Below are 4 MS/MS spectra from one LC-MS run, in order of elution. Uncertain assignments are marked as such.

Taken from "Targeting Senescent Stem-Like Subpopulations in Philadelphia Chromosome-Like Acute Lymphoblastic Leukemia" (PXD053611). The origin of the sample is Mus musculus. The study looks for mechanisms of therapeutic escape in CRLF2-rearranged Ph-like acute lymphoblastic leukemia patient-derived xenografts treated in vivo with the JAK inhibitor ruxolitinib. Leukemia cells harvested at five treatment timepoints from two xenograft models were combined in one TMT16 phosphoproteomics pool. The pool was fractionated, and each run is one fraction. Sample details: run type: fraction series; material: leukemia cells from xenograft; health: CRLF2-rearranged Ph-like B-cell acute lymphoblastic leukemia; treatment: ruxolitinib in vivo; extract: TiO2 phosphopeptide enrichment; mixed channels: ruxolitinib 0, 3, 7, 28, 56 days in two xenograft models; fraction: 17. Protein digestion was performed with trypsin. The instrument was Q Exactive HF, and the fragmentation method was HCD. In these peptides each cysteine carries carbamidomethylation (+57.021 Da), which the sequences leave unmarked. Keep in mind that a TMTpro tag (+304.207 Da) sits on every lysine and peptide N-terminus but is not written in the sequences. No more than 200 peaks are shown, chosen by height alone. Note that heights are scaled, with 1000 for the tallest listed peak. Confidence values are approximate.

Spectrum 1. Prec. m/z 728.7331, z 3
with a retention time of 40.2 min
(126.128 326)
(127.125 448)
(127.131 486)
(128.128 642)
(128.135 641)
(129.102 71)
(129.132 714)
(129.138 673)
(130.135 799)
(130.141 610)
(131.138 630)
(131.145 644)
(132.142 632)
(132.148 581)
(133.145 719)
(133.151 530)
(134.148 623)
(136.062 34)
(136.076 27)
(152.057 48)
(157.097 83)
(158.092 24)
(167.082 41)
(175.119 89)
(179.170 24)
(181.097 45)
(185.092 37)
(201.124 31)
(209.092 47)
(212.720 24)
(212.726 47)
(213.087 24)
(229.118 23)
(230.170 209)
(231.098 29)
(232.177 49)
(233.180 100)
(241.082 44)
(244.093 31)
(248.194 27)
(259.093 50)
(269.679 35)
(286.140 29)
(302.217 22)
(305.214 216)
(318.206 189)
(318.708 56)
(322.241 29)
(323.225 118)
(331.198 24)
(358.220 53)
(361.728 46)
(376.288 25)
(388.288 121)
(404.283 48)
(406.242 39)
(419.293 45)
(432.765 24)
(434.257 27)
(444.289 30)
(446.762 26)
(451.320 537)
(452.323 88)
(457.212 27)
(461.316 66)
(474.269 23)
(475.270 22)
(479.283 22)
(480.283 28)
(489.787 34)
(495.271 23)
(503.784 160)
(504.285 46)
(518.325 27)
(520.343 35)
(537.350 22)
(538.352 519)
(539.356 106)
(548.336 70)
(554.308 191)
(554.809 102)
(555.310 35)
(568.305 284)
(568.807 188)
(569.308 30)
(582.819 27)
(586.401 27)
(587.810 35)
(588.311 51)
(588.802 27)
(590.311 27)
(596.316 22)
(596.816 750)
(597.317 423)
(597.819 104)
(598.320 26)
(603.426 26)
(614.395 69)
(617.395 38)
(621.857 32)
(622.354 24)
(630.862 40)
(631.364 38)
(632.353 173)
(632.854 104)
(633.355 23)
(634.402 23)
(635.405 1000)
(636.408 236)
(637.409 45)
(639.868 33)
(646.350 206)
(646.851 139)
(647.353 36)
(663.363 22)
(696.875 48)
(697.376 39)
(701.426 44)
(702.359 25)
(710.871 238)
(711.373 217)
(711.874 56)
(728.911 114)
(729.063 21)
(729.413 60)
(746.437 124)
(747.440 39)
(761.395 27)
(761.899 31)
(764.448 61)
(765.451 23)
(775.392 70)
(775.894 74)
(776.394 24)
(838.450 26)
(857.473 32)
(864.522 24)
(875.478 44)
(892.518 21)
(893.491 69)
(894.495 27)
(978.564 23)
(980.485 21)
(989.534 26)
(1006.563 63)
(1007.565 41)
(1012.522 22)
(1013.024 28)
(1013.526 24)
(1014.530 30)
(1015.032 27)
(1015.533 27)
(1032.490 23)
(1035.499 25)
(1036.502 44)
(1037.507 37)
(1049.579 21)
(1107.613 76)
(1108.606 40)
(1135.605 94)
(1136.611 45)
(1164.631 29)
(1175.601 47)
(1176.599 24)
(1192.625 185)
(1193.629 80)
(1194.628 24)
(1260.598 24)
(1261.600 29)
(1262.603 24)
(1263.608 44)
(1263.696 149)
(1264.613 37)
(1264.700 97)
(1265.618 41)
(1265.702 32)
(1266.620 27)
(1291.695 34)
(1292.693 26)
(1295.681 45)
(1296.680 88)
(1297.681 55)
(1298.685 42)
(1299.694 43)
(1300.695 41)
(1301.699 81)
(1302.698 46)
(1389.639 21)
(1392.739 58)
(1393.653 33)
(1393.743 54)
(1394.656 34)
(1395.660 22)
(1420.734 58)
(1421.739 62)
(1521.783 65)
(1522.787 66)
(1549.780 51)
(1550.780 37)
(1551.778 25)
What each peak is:
ion	m/z
y1	451.320
y2	538.352
y2^2	269.679
y3	635.405
y3^2	318.206
y4	764.448
y5	893.491
y7	1049.579
b1	461.316
b6	892.518
b6^2	446.762
b7	1006.563
b7^2	503.784
b8	1135.605
b8^2	568.305
b9	1192.625
b9^2	596.816
b10	1291.695
b10^2	646.350
b11	1420.734
b11^2	710.871
b12	1549.780
b12^2	775.392
y2-H2O	520.343
y3-H2O	617.395
y4-H2O	746.437
b3-NH3	614.395
b4-NH3	701.426
b7-NH3	989.534
b7-NH3^2	495.271
b9-NH3	1175.601
b9-H2O^2	587.810
b11-NH3^2	702.359
a3	603.426
a6	864.522
a7	978.564
a8	1107.613
a9	1164.631
a10	1263.696
a11	1392.739
a12	1521.783
internal-GV-CO	129.102
internal-GV	157.097
internal-PS-H2O	167.082
internal-PS	185.092
internal-IS	201.124
internal-VE	229.118
internal-EE-CO	231.098
internal-EE-H2O	241.082
internal-NE	244.093
internal-EE	259.093
internal-EGV	286.140
whole tag	305.214
reporter	126.128
reporter	127.125
reporter	127.131
reporter	128.128
reporter	128.135
reporter	129.132
reporter	129.138
reporter	130.135
reporter	130.141
reporter	131.138
reporter	131.145
reporter	132.142
reporter	132.148
reporter	133.145
reporter	133.151
reporter	134.148
y3^2 M+1	318.708
y1 M+1	452.323
b7^2 M+1	504.285
y2 M+1	539.356
b8^2 M+1	568.807
b8^2 M+2	569.308
b9-H2O^2 M+1	588.311
b9^2 M+1	597.317
b9^2 M+2	597.819
b9^2 M+3	598.320
y3 M+1	636.408
y3 M+2	637.409
b10^2 M+1	646.851
b10^2 M+2	647.353
b11^2 M+1	711.373
b11^2 M+2	711.874
y4-H2O M+1	747.440
y4 M+1	765.451
b12^2 M+1	775.894
b12^2 M+2	776.394
y5 M+1	894.495
b7 M+1	1007.565
b8 M+1	1136.611
b9-NH3 M+1	1176.599
b9 M+1	1193.629
b9 M+2	1194.628
a10 M+1	1264.700
a10 M+2	1265.702
b10 M+1	1292.693
a11 M+1	1393.743
b11 M+1	1421.739
a12 M+1	1522.787
b12 M+1	1550.780
b12 M+2	1551.778
Best candidate: RGISSSNEGVEEPSK (0.99)
Modifications: only the fixed ones
Theoretical neutral mass: 2183.1679 Da
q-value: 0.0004
Protein: CDKN2A-interacting protein (Cdkn2aip, Q8BI72)
Residues the ladder does not order: G2-S6

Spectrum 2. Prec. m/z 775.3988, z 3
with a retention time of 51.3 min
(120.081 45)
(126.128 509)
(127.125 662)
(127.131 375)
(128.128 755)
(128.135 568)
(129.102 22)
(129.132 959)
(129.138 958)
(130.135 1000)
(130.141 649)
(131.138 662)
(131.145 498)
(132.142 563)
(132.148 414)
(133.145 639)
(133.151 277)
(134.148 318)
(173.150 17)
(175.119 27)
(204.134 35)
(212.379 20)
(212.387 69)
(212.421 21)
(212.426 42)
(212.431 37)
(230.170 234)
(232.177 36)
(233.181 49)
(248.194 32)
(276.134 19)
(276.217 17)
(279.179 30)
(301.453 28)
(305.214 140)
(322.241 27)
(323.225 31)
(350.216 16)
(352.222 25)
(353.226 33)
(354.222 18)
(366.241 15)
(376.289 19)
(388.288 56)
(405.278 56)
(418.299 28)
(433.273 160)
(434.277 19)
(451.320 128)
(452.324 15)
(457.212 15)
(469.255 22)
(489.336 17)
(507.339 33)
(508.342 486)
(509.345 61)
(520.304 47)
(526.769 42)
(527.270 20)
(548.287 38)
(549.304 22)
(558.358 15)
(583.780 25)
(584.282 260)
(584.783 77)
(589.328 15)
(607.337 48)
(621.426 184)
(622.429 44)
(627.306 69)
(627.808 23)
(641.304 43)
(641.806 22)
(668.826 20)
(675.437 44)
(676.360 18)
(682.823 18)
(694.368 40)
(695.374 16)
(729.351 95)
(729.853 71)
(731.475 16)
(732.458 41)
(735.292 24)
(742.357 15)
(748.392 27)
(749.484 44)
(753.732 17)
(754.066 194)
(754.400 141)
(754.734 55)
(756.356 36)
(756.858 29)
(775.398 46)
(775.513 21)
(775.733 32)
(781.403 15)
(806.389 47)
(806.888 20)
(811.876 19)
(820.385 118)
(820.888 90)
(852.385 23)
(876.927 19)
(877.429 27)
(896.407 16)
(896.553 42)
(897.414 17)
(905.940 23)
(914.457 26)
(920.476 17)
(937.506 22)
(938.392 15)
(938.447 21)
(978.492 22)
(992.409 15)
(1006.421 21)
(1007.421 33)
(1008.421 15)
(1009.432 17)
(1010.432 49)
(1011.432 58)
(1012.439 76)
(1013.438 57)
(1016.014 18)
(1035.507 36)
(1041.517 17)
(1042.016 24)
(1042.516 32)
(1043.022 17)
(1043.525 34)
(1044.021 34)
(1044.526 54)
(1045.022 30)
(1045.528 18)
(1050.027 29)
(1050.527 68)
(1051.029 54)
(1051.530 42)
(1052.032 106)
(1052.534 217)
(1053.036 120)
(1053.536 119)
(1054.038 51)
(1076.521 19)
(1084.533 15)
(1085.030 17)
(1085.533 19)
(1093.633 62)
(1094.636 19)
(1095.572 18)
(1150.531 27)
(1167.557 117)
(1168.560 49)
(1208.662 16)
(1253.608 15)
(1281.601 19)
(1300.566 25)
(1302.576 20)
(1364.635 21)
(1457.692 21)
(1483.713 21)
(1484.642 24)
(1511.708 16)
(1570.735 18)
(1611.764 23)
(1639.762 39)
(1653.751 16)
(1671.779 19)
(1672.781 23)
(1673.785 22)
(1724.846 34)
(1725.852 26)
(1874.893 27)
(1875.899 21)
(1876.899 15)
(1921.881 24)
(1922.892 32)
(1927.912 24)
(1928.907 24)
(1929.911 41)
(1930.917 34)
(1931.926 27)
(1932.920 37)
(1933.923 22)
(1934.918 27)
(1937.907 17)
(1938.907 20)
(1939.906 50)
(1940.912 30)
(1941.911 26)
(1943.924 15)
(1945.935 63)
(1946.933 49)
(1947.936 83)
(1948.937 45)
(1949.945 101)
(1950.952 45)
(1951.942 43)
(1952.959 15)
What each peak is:
ion	m/z
y1	451.320
y2	508.342
y3	621.426
y4	749.484
y5	896.553
b1	433.273
b2	520.304
b3	607.337
b4	694.368
b5	781.403
b6	937.506
b6^2	469.255
b7	1052.534
b7^2	526.769
b8	1167.557
b8^2	584.282
b9	1281.601
b9^2	641.304
b12^2	852.385
y4-H2O	731.475
y4-NH3	732.458
y7-CH4SO	1093.633
y8-CH4SO	1208.662
y14-NH3	1874.893
b3-H2O	589.328
b4-H2O	676.360
b6-NH3	920.476
b7-NH3	1035.507
b8-NH3	1150.531
b10-CH4SO	1364.635
b11-CH4SO	1511.708
b12-CH4SO	1639.762
a1	405.278
a9	1253.608
p-CH4SO^3	754.066
p^3	775.398
immonium F	120.081
whole tag	305.214
reporter	126.128
reporter	127.125
reporter	127.131
reporter	128.128
reporter	128.135
reporter	129.132
reporter	129.138
reporter	130.135
reporter	130.141
reporter	131.138
reporter	131.145
reporter	132.142
reporter	132.148
reporter	133.145
reporter	133.151
reporter	134.148
b1 M+1	434.277
y1 M+1	452.324
y2 M+1	509.345
b7^2 M+1	527.270
b8^2 M+1	584.783
y3 M+1	622.429
b9^2 M+1	641.806
b4 M+1	695.374
p-CH4SO^3 M+1	754.400
p-CH4SO^3 M+2	754.734
p^3 M+1	775.733
b7 M+1	1053.536
y7-CH4SO M+1	1094.636
b8 M+1	1168.560
y14-NH3 M+1	1875.899
y14-NH3 M+2	1876.899
Best candidate: QSSSSRDDNM[+15.9949]FQIGK (0.99)
Modifications: oxidation on M10
Theoretical neutral mass: 2323.1724 Da
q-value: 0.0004
Protein: Activated RNA polymerase II transcriptional coactivator p15 (Sub1, P11031)
Residues the ladder does not order: none

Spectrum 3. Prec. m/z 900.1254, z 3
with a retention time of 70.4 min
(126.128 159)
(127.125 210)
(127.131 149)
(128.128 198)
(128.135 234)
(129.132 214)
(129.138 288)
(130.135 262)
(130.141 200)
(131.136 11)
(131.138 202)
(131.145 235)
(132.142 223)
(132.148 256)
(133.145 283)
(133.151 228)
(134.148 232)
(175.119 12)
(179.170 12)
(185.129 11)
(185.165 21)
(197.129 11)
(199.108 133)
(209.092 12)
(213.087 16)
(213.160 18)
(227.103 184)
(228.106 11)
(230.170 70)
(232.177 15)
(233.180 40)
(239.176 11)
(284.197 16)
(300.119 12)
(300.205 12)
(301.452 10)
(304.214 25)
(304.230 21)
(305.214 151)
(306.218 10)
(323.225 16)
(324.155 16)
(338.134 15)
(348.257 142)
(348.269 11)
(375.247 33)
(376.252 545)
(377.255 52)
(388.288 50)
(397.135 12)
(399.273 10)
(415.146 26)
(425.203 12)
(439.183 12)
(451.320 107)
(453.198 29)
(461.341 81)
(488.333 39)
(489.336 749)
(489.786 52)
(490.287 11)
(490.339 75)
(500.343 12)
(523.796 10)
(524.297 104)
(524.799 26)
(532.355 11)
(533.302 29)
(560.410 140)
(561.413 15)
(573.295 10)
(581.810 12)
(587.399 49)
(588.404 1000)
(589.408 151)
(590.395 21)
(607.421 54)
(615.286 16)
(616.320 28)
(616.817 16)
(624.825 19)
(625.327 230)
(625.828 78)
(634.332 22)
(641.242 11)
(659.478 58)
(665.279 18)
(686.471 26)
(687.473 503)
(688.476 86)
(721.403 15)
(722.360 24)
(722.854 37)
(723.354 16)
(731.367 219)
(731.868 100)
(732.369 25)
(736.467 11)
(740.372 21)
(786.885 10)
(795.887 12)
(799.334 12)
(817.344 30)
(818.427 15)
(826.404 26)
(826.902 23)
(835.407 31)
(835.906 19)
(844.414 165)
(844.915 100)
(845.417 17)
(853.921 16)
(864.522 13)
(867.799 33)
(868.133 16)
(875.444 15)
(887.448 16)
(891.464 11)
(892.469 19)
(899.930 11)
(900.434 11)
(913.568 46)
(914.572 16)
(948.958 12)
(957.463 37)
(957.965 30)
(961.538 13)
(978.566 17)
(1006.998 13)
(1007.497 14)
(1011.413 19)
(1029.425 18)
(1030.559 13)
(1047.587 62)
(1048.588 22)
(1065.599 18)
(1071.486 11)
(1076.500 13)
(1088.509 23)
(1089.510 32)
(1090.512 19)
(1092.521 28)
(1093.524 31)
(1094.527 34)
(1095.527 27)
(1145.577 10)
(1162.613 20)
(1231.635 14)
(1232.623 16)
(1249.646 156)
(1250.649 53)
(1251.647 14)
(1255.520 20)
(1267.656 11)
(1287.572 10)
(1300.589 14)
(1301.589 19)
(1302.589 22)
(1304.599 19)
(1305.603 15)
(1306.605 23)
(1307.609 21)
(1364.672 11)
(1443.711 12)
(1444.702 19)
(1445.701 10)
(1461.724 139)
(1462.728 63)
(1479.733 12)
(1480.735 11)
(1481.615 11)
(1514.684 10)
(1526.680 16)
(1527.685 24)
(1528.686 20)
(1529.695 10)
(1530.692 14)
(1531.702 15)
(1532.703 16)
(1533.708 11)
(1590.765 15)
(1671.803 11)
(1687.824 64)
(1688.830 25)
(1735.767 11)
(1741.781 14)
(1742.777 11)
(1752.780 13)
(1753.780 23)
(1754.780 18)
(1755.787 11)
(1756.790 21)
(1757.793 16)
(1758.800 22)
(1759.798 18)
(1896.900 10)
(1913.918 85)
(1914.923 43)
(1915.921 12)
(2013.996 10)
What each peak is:
ion	m/z
y1	451.320
y2	607.421
y2^2	304.214
y3	736.467
y4	864.522
y5	978.566
y5^2	489.786
b1	376.252
b2	489.336
b3	588.404
b4	687.473
b6	913.568
y2-H2O	589.408
y2-NH3	590.395
y5-NH3	961.538
y6-H3PO4	1047.587
y6-H3PO4^2	524.297
y7-H3PO4	1162.613
y7-H3PO4^2	581.810
y8-H3PO4	1249.646
y8-H3PO4^2	625.327
y9-H3PO4	1364.672
y10-H3PO4	1461.724
y10-H3PO4^2	731.367
y11-H3PO4	1590.765
y11-H3PO4^2	795.887
y12-H3PO4	1687.824
y12-H3PO4^2	844.414
y14-H3PO4	1913.918
y14-H3PO4^2	957.463
y15-H3PO4^2	1006.998
a1	348.257
a2	461.341
a3	560.410
a4	659.478
internal-LV-CO	185.165
internal-VP	197.129
internal-PE-CO	199.108
internal-PE-H2O	209.092
internal-PD	213.087
internal-LV	213.160
internal-PE	227.103
internal-PDS	300.119
internal-PEP	324.155
internal-PDSD	415.146
internal-PEPD	439.183
internal-PEPE	453.198
internal-PEPDSD	641.242
internal-PEPEPD	665.279
whole tag	305.214
reporter	126.128
reporter	127.125
reporter	127.131
reporter	128.128
reporter	128.135
reporter	129.132
reporter	129.138
reporter	130.135
reporter	130.141
reporter	131.136
reporter	131.138
reporter	131.145
reporter	132.142
reporter	132.148
reporter	133.145
reporter	133.151
reporter	134.148
internal-PE M+1	228.106
whole tag M+1	306.218
b1 M+1	377.255
y5^2 M+1	490.287
b2 M+1	490.339
y6-H3PO4^2 M+1	524.799
a3 M+1	561.413
y8-H3PO4^2 M+1	625.828
b4 M+1	688.476
y10-H3PO4^2 M+1	731.868
y10-H3PO4^2 M+2	732.369
y12-H3PO4^2 M+1	844.915
y12-H3PO4^2 M+2	845.417
b6 M+1	914.572
y14-H3PO4^2 M+1	957.965
y15-H3PO4^2 M+1	1007.497
y6-H3PO4 M+1	1048.588
y8-H3PO4 M+1	1250.649
y8-H3PO4 M+2	1251.647
y10-H3PO4 M+1	1462.728
y12-H3PO4 M+1	1688.830
y14-H3PO4 M+1	1914.923
y14-H3PO4 M+2	1915.921
Best candidate: ALVVPEPEPDSDS[+79.9663]NQERK (0.65); ALVVPEPEPDS[+79.9663]DSNQERK (0.35)
Protein: E3 ubiquitin-protein ligase BRE1A (Rnf20, Q5DTM8)

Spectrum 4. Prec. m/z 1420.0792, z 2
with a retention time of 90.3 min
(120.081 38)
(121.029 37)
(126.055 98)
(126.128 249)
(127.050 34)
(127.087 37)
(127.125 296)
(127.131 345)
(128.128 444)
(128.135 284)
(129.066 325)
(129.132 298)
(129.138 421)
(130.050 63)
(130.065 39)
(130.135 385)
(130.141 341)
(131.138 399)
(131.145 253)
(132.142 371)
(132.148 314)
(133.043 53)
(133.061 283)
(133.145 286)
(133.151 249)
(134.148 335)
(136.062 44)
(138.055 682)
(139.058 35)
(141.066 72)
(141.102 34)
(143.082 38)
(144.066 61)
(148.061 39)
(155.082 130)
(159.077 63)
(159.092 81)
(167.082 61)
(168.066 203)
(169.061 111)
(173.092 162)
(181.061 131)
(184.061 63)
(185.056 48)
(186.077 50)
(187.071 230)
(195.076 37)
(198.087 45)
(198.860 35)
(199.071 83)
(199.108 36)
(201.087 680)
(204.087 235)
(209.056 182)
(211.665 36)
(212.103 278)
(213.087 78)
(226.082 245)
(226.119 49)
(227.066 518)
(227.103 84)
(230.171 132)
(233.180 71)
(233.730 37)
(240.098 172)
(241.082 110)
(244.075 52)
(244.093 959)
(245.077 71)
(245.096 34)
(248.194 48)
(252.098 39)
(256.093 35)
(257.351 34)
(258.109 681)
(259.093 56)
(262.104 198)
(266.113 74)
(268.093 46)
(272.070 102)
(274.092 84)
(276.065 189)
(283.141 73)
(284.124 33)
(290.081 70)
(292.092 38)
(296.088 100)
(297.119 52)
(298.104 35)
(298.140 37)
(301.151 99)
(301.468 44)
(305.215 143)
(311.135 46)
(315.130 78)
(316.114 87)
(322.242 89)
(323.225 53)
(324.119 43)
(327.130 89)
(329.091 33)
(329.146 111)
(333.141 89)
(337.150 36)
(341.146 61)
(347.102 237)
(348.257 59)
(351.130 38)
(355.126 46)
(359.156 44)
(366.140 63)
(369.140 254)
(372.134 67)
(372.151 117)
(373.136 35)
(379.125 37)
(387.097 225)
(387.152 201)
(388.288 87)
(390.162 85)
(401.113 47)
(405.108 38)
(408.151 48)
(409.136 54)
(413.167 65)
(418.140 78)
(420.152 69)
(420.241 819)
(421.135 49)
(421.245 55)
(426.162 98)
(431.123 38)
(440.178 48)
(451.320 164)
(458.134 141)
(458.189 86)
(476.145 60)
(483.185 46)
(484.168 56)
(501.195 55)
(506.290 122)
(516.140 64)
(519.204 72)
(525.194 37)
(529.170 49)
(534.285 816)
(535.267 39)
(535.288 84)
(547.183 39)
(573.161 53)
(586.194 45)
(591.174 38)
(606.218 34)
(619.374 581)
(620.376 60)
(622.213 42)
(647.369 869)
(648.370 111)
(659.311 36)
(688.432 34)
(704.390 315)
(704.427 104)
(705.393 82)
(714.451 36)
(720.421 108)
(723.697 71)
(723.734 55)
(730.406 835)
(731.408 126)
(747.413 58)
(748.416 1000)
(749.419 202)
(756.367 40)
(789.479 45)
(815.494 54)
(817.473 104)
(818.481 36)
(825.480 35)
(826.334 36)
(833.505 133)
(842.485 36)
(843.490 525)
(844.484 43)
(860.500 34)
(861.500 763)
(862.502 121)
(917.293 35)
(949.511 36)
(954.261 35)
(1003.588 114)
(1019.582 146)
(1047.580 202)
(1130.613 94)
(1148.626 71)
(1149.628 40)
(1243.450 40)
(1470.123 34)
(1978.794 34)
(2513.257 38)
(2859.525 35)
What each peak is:
ion	m/z
y2	262.104
y3	333.141
y4	390.162
y5	519.204
b1	420.241
b2	534.285
b3	647.369
b4	748.416
b5	861.500
b6	1047.580
b7	1148.626
y2-H2O	244.093
y2-NH3	245.077
y3-H2O	315.130
y3-NH3	316.114
y4-H2O	372.151
y5-H2O	501.195
b4-H2O	730.406
b5-H2O	843.490
b7-H2O	1130.613
a2	506.290
a3	619.374
a4	720.421
a5	833.505
a6	1019.582
internal-AG	129.066
internal-SA-H2O	141.066
internal-AA	143.082
internal-SA	159.077
internal-GE-H2O	169.061
internal-AE-CO	173.092
internal-GE	187.071
internal-AE	201.087
internal-AGE-H2O	240.098
internal-EE-H2O	241.082
internal-AGE	258.109
internal-EE	259.093
internal-EC-H2O	272.070
internal-CD	276.065
internal-EC	290.081
internal-AAEG	329.146
internal-CDA	347.102
internal-ECD-H2O	387.097
internal-AGEE	387.152
internal-ECD	405.108
internal-CDAA	418.140
internal-GEEC	476.145
immonium C(cam)	133.043
immonium W	159.092
whole tag	305.215
reporter	126.128
reporter	127.125
reporter	127.131
reporter	128.128
reporter	128.135
reporter	129.132
reporter	129.138
reporter	130.135
reporter	130.141
reporter	131.138
reporter	131.145
reporter	132.142
reporter	132.148
reporter	133.145
reporter	133.151
reporter	134.148
y2-H2O M+1	245.096
b1 M+1	421.245
b2 M+1	535.288
a3 M+1	620.376
b3 M+1	648.370
b4-H2O M+1	731.408
b4 M+1	749.419
b5 M+1	862.502
b7 M+1	1149.628
Best candidate: DNLTLWTS[+79.9663]DSAGEECDAAEGAEN (0.55); DNLTLWTSDS[+79.9663]AGEECDAAEGAEN (0.40)
Protein: 14-3-3 protein theta (Ywhaq, P68254)